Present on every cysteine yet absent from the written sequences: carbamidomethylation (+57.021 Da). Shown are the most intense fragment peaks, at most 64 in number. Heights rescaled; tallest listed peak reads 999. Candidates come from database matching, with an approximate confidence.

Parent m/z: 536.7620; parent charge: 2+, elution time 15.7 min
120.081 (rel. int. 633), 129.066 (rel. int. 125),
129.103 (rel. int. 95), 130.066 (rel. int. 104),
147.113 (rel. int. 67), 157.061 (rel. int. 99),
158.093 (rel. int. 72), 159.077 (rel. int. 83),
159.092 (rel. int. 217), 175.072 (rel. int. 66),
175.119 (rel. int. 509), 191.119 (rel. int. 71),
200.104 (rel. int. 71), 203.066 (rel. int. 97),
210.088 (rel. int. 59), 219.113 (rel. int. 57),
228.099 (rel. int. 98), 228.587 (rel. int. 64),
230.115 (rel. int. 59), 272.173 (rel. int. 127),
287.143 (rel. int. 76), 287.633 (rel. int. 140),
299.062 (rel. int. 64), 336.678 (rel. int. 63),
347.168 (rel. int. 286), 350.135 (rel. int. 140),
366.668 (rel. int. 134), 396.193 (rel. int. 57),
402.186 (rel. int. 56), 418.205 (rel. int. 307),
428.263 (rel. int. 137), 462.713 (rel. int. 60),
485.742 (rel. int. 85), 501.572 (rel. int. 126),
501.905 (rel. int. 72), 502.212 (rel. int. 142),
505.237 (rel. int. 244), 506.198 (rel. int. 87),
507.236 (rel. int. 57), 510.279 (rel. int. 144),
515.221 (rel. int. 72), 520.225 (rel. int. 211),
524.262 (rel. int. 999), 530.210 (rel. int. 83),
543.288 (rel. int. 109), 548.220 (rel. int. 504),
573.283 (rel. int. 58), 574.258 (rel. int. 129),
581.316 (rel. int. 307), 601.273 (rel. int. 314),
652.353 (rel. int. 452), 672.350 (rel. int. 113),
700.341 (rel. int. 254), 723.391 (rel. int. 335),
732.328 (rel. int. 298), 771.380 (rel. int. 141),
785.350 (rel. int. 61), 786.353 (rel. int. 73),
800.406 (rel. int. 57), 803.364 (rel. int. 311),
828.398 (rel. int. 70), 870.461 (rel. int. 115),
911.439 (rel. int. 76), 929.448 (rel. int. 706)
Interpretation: SDFAAATHPR 99%
Modifications: none | Calculated mass: 1071.5098 Da | Mass error: -0.3 ppm | Bonds covered: 7 of 9 | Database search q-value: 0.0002 | Protein's organism: Homo sapiens | Neutral mass: 1071.509 Da | Order not fixed by the main ion series: S1-D2, T7-H8
Matched peaks:
175.119 → y1
272.173 → y2
510.279 → y4
581.316 → y5
652.353 → y6
723.391 → y7
870.461 → y8
203.066 → b2
350.135 → b3
158.093 → y1-17
175.072 → a2
120.081 → Imm-F

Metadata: The sample is from Homo sapiens. The study characterises the protein content of stress granules in a neural human cell model carrying wild-type FUS or the ALS-linked FUS P525L mutant. Stress granules induced by arsenite were immunoprecipitated through GFP-tagged G3BP1, with beads-only controls, in triplicate. Conditions of this sample: material: stress granule immunoprecipitate; genotype: FUS wild type; treatment: anti-GFP pull-down (GFP-G3BP1); stress: sodium arsenite 0.5 mM. The proteins had been digested by trypsin. MS2 spectra: HCD, acquired on Orbitrap Exploris 480.